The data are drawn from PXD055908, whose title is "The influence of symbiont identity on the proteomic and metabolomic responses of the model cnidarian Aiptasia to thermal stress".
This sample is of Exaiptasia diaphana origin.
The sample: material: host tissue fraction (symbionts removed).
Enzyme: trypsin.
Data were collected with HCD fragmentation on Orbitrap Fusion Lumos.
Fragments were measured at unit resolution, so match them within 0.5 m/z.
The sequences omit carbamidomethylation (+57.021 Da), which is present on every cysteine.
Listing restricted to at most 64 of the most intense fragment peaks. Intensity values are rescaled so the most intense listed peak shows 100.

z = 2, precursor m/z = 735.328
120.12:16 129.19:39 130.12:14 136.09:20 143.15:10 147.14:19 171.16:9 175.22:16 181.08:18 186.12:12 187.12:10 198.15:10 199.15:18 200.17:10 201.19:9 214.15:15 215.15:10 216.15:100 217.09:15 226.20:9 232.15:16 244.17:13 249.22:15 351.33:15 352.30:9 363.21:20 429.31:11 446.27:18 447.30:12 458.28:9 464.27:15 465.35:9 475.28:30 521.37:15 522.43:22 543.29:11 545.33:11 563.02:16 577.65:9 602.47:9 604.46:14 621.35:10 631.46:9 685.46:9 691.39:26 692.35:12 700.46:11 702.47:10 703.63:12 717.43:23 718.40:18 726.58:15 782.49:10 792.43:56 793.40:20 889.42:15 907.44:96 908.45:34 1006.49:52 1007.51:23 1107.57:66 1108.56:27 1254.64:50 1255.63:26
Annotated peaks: 175.22 is y1 +R, 232.15 is y2 +G, 475.28 is y5 +GGE, 604.46 is y6 +E, 691.39 is y7 +S, 792.43 is y8 +T, 907.44 is y9 +D, 1006.49 is y10 +V, 1107.57 is y11 +T, 1254.64 is y12 +F, 216.15 is b2 +SQ, 363.21 is b3 +F, 464.27 is b4 +T, 214.15 is y2-18, 458.28 is y5-17, 889.42 is y9-18, 198.15 is b2-18, 199.15 is b2-17, 446.27 is b4-18, 545.33 is b5-18, 726.58 is prec-18(2+), 120.12 is imm F, 692.35 is y7 13C, 793.40 is y8 13C, 908.45 is y9 13C, 1007.51 is y10 13C, 1108.56 is y11 13C, 1255.63 is y12 13C
Best candidate: SQFTVDTSEGGEGR
Conf.: firm
Alternatives: n/a
Mods: none | Formula: C59H92N18O26 | Monoisotopic mass: 1468.6430 Da | Explained intensity: 63% | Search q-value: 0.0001 | Neutral mass: 1468.641 Da | Order not fixed by the main ion series: S1-Q2, G10-E12